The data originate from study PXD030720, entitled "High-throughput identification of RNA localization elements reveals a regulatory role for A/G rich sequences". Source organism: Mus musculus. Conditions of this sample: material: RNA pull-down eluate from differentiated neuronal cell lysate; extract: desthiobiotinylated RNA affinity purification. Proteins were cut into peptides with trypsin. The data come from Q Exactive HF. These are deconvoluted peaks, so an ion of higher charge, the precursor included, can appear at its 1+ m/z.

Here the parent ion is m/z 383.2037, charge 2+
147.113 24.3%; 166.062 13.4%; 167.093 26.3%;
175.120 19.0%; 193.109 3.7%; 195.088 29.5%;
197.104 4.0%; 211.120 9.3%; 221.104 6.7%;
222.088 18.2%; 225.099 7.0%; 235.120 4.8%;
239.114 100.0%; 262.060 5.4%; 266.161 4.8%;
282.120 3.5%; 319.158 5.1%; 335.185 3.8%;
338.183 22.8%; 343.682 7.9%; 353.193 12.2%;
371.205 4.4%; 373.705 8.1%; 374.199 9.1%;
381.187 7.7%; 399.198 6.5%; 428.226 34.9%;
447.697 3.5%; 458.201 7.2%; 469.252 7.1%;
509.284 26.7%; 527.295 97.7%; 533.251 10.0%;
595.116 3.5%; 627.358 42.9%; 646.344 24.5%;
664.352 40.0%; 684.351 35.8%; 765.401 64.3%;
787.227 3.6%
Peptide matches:
  THVGSHK (99%)
Modified residues: none
Molecular formula: C32H52N12O10
Monoisotopic mass: 764.3929 Da
Mass error: -0.1 ppm
From protein: G-rich sequence factor 1 (Grsf1, Q8C5Q4)
Position in protein: 330-336
Species: Mus musculus
Identified fragments:
147.113 24.3% y1; 166.062 13.4% unknown; 167.093 26.3% unknown;
175.120 19.0% unknown; 193.109 3.7% unknown; 195.088 29.5% unknown;
197.104 4.0% int SH-CO; 211.120 9.3% a2; 221.104 6.7% b2-H2O;
222.088 18.2% unknown; 225.099 7.0% int SH; 235.120 4.8% unknown;
239.114 100.0% b2; 262.060 5.4% unknown; 266.161 4.8% y2-H2O;
282.120 3.5% int GSH; 319.158 5.1% unknown; 335.185 3.8% unknown;
338.183 22.8% b3; 343.682 7.9% unknown; 353.193 12.2% y3-H2O;
371.205 4.4% y3; 373.705 8.1% unknown; 374.199 9.1% precursor-H2O^2;
381.187 7.7% int HVGS; 399.198 6.5% unknown; 428.226 34.9% y4;
447.697 3.5% unknown; 458.201 7.2% unknown; 469.252 7.1% unknown;
509.284 26.7% y5-H2O; 527.295 97.7% y5; 533.251 10.0% unknown;
595.116 3.5% unknown; 627.358 42.9% unknown; 646.344 24.5% y6-H2O;
664.352 40.0% y6; 684.351 35.8% unknown; 765.401 64.3% precursor;
787.227 3.6% unknown